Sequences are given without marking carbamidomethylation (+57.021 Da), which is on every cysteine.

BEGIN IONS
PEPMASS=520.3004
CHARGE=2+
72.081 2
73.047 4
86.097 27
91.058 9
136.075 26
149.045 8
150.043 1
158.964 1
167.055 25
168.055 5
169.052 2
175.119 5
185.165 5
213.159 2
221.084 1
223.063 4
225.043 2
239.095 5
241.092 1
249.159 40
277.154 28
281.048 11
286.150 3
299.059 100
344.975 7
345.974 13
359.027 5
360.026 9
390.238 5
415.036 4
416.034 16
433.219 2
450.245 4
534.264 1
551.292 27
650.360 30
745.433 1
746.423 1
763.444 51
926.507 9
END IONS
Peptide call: LYLVTFQR
Est. probability: 99%
Monoisotopic mass: 1038.5862 Da
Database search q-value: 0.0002
Species: Nitrososphaera viennensis
Explained peaks: 72.081 = V immonium, 86.097 = L/I immonium, 136.075 = Y immonium, 175.119 = y1, 185.165 = internal-LV-CO, 213.159 = internal-LV, 249.159 = a2, 277.154 = b2, 286.150 = y2-NH3, 390.238 = b3, 433.219 = y3-NH3, 450.245 = y3, 534.264 = y4-NH3, 551.292 = y4, 650.360 = y5, 745.433 = y6-H2O, 746.423 = y6-NH3, 763.444 = y6, 926.507 = y7

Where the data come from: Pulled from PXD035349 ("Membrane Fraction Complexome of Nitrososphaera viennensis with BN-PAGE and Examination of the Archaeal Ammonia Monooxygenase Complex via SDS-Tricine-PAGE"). Origin (species): Nitrososphaera viennensis EN76. Protein digestion was performed with trypsin. The mass spectrometer was Q Exactive HF. Charge deconvolution was applied to those fragments whose charge was readable.